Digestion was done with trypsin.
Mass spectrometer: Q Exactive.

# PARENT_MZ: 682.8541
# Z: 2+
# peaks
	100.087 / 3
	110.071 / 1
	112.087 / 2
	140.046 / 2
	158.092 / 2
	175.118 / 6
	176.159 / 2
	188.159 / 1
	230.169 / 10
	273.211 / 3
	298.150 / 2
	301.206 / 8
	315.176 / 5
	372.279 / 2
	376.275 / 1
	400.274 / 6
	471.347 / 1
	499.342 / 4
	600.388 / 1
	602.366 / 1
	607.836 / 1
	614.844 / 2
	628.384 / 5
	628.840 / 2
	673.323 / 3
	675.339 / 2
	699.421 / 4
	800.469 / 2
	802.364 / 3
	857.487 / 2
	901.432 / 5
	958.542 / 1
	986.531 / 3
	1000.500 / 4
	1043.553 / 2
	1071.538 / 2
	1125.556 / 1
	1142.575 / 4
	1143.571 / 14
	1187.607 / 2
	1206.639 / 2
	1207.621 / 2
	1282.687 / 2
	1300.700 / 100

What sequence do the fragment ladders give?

The neutral mass is 1363.694 Da for the 2+ precursor at m/z 682.8541.

b fragments, read from the N-terminus, starting with one proton (1.007):
b1 301.206: +300.199 = A with the terminal +229.16
b2 400.274: +99.068 = V
b3 499.342: +99.068 = V
b4 628.384: +129.042 = E
b5 699.421: +71.037 = A
b6 800.469: +101.048 = T
b7 857.487: +57.018 = G
b8 986.531: +129.044 = E
b9 1043.553: +57.022 = G
Gap between the last b ion and the whole peptide (MH+, less water): 303.14 = a mass that would fit M(+15.99) + R

That gives [TMT6plex]-AVVEATGEG[gap 303.14]; these steps do not settle the rest.

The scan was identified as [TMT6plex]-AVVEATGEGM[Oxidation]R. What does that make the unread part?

Gap 303.14 -> M[Oxidation]R (303.137)
The whole peptide comes to 1363.697 Da, against 1363.694 measured.

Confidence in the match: 0.99
Fragment ions: 175.118 is y1, 301.206 is b1, 400.274 is b2, 499.342 is b3, 628.384 is b4, 699.421 is b5, 800.469 is b6, 857.487 is b7, 986.531 is b8, 1043.553 is b9, 158.092 is y1-NH3, 315.176 is y3-CH4SO, 673.323 is y7-CH4SO, 802.364 is y8-CH4SO, 901.432 is y9-CH4SO, 1000.500 is y10-CH4SO, 273.211 is a1, 372.279 is a2, 471.347 is a3, 600.388 is a4, 958.542 is a8, 112.087 is R-NH3 immonium, 230.169 is tag ion